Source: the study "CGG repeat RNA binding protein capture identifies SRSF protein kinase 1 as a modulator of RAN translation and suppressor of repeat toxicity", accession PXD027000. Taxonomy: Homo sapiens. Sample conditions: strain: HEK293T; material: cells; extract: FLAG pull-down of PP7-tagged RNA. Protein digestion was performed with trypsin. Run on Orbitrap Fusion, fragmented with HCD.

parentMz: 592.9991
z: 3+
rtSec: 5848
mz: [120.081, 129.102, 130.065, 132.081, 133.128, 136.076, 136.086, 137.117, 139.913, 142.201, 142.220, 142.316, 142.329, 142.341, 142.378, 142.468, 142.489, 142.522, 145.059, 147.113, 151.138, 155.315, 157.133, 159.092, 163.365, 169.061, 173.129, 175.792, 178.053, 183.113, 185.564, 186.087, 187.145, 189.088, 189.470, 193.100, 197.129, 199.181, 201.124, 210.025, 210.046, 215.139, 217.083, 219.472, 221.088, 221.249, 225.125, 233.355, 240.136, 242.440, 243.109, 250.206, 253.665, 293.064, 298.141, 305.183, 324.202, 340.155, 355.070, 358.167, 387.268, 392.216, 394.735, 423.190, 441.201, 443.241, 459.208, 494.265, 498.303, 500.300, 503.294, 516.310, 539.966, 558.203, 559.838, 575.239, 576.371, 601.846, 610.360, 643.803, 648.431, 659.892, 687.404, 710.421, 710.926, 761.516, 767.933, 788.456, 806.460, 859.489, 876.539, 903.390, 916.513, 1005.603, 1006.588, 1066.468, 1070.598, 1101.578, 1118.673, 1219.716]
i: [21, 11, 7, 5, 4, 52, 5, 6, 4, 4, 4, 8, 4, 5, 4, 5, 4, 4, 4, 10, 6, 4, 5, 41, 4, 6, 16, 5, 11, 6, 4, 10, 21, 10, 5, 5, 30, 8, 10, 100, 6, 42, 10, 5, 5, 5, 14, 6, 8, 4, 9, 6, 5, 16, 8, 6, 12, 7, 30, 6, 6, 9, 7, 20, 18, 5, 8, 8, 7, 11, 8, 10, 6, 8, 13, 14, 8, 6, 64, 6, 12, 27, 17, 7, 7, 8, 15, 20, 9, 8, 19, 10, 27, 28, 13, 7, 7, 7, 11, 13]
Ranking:
#1 ELDTVTLEDIK[+4.0251]EHVK[+4.0251] [99%]
Error: -0.1 ppm
Intensity explained: 29%
Bond coverage: 13 of 14
From protein: 26S proteasome non-ATPase regulatory subunit 3 (PSMD3, O43242)
Protein positions: 66-80
Organism: Homo sapiens
Fragment matches: 151.138 = y1+, 250.206 = y2+, 387.268 = y3+, 516.310 = y4+, 648.431 = y5+, 761.516 = y6+, 876.539 = y7+, 503.294 = y8++, 1118.673 = y9+, 559.838 = y9++, 1219.716 = y10+, 610.360 = y10++, 659.892 = y11++, 710.421 = y12++, 767.933 = y13++, 358.167 = b3+, 459.208 = b4+, 133.128 = y1-H2O+, 498.303 = y4-H2O+, 601.846 = y10-NH3++, 225.125 = b2-H2O+, 340.155 = b3-H2O+, 441.201 = b4-H2O+, 215.139 = a2+, 710.926 = y12++ isotope